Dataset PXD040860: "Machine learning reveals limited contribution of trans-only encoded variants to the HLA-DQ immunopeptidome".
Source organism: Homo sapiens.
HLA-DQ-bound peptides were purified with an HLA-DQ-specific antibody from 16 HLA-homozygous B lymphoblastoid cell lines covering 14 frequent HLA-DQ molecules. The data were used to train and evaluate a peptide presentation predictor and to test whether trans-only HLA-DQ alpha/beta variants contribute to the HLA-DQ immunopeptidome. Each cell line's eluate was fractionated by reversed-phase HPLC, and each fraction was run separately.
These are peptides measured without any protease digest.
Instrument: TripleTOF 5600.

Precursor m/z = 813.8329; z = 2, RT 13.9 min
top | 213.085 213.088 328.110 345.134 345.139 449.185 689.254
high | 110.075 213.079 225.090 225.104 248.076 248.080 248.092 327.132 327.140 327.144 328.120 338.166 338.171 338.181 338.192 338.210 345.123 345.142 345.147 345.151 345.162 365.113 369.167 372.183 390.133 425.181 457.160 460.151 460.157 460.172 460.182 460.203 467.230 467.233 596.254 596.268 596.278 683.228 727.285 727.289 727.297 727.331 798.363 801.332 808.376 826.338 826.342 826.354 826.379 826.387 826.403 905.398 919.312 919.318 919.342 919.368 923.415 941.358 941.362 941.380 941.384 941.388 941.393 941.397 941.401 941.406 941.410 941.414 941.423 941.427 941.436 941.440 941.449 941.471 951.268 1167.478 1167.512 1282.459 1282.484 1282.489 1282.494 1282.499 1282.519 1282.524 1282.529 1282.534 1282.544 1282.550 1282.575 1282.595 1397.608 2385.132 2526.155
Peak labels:
y2 248.092
y3-H2O 327.132
y3-NH3 328.110
b3 338.181
y3 345.139
y4 460.172
b4 467.230
b5 596.268
b6 727.297
b7-H2O 808.376
b7 826.379
b8 941.401
b10 1167.512
b11 1282.524
Peptide: SHLEEMVDPEDPDN
Match probability: 99%
Also possible: nothing close
PTMs: none
Chemical formula: C66H99N17O29S
Mass error: -0.2 ppm
Backbone bonds with an ion: 9 of 13
Protein: Interferon alpha/beta receptor 2 (IFNAR2, P48551)
Taxon: Homo sapiens
Neutral mass: 1625.651 Da
Residues whose order the peaks leave open: S1-L3, P9-E10, D13-N14